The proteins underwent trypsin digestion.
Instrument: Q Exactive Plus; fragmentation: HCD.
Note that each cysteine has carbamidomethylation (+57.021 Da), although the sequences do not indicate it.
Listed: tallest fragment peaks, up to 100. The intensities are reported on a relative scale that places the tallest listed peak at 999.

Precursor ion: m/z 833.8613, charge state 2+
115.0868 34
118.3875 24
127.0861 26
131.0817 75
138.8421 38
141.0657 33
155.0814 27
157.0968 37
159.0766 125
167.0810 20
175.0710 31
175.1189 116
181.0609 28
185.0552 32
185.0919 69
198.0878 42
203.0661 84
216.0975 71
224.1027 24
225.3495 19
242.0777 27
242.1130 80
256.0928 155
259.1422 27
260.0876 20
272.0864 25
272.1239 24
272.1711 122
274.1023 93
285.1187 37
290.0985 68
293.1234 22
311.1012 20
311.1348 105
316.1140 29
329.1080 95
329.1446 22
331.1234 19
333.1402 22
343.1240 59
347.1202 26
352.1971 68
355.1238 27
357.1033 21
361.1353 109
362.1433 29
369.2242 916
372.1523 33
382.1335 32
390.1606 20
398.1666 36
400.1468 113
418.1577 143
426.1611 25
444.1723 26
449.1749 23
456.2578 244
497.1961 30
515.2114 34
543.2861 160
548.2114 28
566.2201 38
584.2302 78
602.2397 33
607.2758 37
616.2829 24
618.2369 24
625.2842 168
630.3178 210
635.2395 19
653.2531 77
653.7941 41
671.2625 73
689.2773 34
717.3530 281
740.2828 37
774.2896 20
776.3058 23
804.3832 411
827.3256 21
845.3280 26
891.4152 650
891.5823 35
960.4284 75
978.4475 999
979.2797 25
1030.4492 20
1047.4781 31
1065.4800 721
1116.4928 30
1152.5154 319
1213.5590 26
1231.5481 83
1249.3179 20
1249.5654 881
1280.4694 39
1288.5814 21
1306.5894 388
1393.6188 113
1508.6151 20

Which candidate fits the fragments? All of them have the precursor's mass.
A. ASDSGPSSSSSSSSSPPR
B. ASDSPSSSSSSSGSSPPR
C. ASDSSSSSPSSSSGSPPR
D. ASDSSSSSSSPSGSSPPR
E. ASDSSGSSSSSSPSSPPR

Answer A: ASDSGPSSSSSSSSSPPR. Matched b and y ion counts: 25 for A, 11 for B, 10 for C, 11 for D and 11 for E.

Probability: 99%
Annotation:
mz,ion
127.0861,int GP-CO
131.0817,a2
141.0657,b2-H2O
155.0814,int GP
157.0968,int PS-CO
159.0766,b2
167.0810,int PS-H2O
175.0710,int SS
175.1189,y1
185.0552,int SD-H2O
185.0919,int PS
203.0661,int SD
224.1027,int SGP-H2O
242.0777,int DSG-H2O
242.1130,int SGP
256.0928,b3-H2O
260.0876,int DSG
272.0864,int SDS-H2O
272.1239,int PSS
272.1711,y2
274.1023,b3
290.0985,int SDS
329.1446,int SGPS
333.1402,a4
343.1240,b4-H2O
347.1202,int SDSG
352.1971,y3-NH3
361.1353,b4
369.2242,y3
390.1606,a5
400.1468,b5-H2O
418.1577,b5
456.2578,y4
497.1961,b6-H2O
515.2114,b6
543.2861,y5
584.2302,b7-H2O
602.2397,b7
616.2829,y13-H2O++
625.2842,y13++
630.3178,y6
653.7941,y14++
671.2625,b8-H2O
689.2773,b8
717.3530,y7
776.3058,b9
804.3832,y8
845.3280,b10-H2O
891.4152,y9
960.4284,y10-H2O
978.4475,y10
1047.4781,y11-H2O
1065.4800,y11
1152.5154,y12
1231.5481,y13-H2O
1249.5654,y13
1280.4694,b15-H2O
1288.5814,y14-H2O
1306.5894,y14
1393.6188,y15